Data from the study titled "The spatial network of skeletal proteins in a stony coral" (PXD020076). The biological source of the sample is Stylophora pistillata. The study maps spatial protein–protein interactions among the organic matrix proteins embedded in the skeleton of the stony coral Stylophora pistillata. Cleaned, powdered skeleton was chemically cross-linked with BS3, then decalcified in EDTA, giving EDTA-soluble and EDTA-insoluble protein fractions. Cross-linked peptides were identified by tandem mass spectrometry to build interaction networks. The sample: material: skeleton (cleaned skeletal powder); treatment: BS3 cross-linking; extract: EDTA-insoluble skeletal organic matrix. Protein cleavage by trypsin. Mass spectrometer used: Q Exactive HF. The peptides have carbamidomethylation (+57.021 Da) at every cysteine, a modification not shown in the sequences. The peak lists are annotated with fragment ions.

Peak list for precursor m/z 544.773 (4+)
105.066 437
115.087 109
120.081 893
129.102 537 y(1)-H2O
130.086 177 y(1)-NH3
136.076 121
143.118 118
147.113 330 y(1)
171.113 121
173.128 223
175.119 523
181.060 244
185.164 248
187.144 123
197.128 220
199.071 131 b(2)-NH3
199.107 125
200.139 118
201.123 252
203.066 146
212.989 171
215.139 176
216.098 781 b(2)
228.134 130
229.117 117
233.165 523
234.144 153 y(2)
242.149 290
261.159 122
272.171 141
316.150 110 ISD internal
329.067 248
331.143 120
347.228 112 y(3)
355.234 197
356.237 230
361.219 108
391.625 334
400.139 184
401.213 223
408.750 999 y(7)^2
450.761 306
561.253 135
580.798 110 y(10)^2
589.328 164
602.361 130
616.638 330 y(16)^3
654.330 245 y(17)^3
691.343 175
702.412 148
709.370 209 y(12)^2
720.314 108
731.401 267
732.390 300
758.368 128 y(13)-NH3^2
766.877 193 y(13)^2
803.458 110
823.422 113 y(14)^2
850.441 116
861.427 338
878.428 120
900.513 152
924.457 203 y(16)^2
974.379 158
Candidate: SQISDLDKENDDLRAELSK
Confidence: confident, 99%
Close rivals: -
PTMs: none
Calculated monoisotopic mass: 2175.0655 Da
Intensity explained: 33%
Bonds covered: 10 of 18
Neutral mass: 2175.063 Da
Order not fixed by the main ion series: S1-Q2, S4-D5, K8-E9, N10-D12, L13-E16